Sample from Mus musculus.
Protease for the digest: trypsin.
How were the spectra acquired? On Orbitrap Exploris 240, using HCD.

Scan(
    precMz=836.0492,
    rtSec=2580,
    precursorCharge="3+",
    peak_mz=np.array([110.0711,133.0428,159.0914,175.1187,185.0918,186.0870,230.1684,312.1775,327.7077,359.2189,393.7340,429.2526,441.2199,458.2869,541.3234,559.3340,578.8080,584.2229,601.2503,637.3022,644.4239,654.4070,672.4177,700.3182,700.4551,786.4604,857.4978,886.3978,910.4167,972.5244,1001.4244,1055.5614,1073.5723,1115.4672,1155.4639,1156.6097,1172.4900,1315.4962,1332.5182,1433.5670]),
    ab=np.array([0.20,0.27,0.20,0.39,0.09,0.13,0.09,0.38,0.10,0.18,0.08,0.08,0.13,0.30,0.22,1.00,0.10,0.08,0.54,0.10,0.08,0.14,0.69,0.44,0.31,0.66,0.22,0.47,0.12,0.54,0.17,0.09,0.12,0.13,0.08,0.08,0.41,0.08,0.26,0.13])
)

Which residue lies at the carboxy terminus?
Arginine, i.e. R.

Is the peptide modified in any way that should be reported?
Yes. On the peptide: a TMT 6/10/11-plex tag on the N-terminus, carbamidomethylation on C10 and carbamidomethylation on C16.

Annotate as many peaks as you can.
110.0711 immonium H, 133.0428 immonium C(cam), 159.0914 immonium W, 175.1187 y1, 186.0870 internal NA, 230.1684 tag ion, 312.1775 y2, 441.2199 y3, 541.3234 b3-H2O, 559.3340 b3, 584.2229 y4-NH3, 601.2503 y4, 654.4070 b4-H2O, 672.4177 b4, 700.3182 y5, 786.4604 b5, 857.4978 b6, 886.3978 y6, 972.5244 b7, 1001.4244 y7, 1055.5614 b8-H2O, 1073.5723 b8, 1115.4672 y8, 1155.4639 y9-NH3, 1156.6097 b9-H2O, 1172.4900 y9, 1315.4962 y10-NH3, 1332.5182 y10, 1433.5670 y11

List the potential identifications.
1. [+229.1629]-EVTINADTTC[+57.0215]GNDWVC[+57.0215]EHR [near certain, 99%]